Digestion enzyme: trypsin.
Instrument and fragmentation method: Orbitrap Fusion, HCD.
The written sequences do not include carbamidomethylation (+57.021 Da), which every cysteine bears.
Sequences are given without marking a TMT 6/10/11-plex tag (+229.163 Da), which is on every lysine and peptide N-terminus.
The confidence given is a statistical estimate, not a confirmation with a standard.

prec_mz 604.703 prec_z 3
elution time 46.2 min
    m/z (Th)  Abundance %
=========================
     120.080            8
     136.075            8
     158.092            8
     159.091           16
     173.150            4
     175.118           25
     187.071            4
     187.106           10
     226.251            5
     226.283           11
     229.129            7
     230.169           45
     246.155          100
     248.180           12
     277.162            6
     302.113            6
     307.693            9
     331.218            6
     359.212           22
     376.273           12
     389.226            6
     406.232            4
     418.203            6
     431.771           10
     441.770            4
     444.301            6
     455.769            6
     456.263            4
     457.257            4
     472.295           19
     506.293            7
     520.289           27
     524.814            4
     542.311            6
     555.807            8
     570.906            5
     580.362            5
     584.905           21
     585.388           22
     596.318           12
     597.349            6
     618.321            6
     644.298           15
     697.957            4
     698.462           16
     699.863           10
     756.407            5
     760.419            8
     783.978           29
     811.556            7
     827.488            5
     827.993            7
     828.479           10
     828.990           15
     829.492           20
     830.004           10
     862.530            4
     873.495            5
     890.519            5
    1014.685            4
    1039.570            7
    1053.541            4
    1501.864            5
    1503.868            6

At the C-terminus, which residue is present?
The residue is arginine (R).

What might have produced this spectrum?
EIILLKPEGDAR 99%

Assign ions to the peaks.
246.155 = y2; 230.169 = cleaved tag; 783.978 = b10++; 175.118 = y1; 359.212 = b1; 584.905 = b6++; 472.295 = b2; 698.462 = b4; 644.298 = y6; 158.092 = y1-NH3; 229.129 = y2-NH3; 331.218 = a1; 418.203 = y4; 444.301 = a2; 187.071 = internal EG; 697.957 = b8++

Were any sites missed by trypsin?
Missed sites: 0.